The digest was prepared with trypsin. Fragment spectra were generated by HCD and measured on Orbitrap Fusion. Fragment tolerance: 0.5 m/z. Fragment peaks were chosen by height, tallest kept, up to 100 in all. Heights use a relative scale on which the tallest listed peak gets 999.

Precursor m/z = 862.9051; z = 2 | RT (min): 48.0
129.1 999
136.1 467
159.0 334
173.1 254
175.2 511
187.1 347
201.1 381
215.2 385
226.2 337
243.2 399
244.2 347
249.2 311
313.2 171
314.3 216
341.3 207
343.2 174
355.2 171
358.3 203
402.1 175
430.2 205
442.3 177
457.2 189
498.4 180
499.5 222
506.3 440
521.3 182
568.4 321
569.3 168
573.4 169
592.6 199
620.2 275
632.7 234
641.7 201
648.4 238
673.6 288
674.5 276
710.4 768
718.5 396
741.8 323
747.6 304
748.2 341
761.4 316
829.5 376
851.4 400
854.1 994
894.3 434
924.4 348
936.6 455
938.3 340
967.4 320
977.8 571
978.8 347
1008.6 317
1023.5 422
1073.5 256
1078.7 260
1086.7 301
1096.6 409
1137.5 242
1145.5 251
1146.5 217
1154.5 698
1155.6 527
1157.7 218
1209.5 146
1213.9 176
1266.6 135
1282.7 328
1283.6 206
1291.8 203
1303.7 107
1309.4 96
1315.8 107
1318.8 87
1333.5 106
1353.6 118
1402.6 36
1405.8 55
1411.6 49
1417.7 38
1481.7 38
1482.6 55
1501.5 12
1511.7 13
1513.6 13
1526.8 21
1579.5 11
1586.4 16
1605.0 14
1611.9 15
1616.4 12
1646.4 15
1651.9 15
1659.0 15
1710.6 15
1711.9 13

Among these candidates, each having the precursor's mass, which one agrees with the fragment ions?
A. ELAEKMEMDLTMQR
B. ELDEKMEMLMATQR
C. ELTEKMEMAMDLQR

Best fit: A

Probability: 0.99
What each peak is: y1 (175.2); a2 (215.2); b2 (243.2); b3 (314.3); y5 (648.4); y12(2+) (741.8); precursor-H2O(2+) (854.1); y7 (894.3); y8 (1023.5); y9-NH3 (1137.5); y9 (1154.5); y9 M+1 (1155.6); y10 (1282.7); y10 M+1 (1283.6); b12-NH3 (1405.8); y11 (1411.6); y12 (1482.6)